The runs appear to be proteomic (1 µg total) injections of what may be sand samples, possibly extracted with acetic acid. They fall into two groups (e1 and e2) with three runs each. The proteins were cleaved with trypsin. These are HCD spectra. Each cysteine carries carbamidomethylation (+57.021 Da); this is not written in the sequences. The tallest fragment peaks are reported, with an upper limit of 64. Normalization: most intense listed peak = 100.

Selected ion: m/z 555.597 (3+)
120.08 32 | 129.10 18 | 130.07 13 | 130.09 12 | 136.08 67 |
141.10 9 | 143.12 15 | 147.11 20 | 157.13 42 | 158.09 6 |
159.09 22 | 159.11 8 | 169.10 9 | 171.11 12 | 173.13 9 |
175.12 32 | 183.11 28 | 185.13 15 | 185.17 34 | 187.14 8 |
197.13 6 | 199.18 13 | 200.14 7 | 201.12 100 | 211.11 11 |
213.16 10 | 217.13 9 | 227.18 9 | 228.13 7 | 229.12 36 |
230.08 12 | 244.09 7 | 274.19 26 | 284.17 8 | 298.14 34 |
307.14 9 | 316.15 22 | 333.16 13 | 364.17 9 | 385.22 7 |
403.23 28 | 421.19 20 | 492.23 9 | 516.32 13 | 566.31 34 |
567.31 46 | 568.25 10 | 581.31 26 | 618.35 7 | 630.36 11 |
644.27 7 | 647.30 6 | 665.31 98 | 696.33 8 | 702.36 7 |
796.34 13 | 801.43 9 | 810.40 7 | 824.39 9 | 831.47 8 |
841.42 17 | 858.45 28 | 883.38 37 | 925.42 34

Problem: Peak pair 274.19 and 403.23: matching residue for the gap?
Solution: With a residue mass of 129.04, glutamate (E) matches the gap of 129.04.

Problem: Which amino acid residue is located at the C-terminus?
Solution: Arginine, symbol R.

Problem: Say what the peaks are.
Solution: {"y1 +R": 175.12, "y2 +V": 274.19, "y3 +E": 403.23, "y4 +L": 516.32, "y5 +N": 630.36, "y7 +GN": 801.43, "y8 +G": 858.45, "b2 +EV": 229.12, "b5 +DNW": 644.27, "y1-NH3": 158.09, "y3-H2O": 385.22, "y8-NH3": 841.42, "b2-H2O": 211.11, "a2": 201.12, "a3": 316.15, "immonium Y": 136.08, "immonium W": 159.09}

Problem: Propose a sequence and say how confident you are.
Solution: EVDNWYGGNNLEVR (99%)

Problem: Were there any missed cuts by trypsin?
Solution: Missed cleavages: none.

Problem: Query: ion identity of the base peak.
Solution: The ion at m/z 201.12 is a2, corresponding to the first 2 residues (EV), charge 1+, minus CO.

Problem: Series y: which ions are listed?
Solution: y1, y2, y3, y4, y5, y7 and y8.